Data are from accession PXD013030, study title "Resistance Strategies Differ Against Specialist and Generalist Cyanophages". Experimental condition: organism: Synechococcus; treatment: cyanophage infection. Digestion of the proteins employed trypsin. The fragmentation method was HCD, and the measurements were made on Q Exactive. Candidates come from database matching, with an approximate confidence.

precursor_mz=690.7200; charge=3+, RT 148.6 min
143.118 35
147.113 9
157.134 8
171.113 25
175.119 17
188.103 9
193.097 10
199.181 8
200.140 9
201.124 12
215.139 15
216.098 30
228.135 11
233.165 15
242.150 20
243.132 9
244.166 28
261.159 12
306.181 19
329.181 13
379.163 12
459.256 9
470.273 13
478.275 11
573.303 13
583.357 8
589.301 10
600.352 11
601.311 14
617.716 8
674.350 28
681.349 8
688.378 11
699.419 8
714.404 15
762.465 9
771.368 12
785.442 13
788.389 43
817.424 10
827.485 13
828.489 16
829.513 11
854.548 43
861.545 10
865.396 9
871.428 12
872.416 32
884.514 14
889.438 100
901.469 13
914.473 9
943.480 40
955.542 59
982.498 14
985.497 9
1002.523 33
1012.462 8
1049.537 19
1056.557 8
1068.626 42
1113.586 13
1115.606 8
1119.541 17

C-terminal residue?
K, that is, lysine.

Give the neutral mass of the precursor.
That works out to 2069.138 Da: (m/z − 1.00728) × 3.

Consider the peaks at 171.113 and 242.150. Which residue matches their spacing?
Delta = 71.037; match: alanine (A) (residue mass 71.037).

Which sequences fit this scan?
AVAIMKAAAGALITNTNSQPK, firm

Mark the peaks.
147.11 -> y(1); 244.17 -> y(2); 459.26 -> y(4); 573.30 -> y(5); 674.35 -> y(6); 788.39 -> y(7); 889.44 -> y(8); 1002.52 -> y(9); 1115.61 -> y(10); 171.11 -> b(2); 242.15 -> b(3); 827.49 -> b(9); 955.54 -> b(11); 478.28 -> b(11)++; 1068.63 -> b(12); 771.37 -> y(7)-NH3; 871.43 -> y(8)-H2O; 872.42 -> y(8)-NH3; 985.50 -> y(9)-NH3; 143.12 -> a(2); 188.10 -> int TN-CO; 200.14 -> int KA; 215.14 -> int IT; 216.10 -> int TN; 329.18 -> int ITN

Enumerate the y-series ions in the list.
y1, y2, y4, y5, y6, y7, y8, y9 and y10.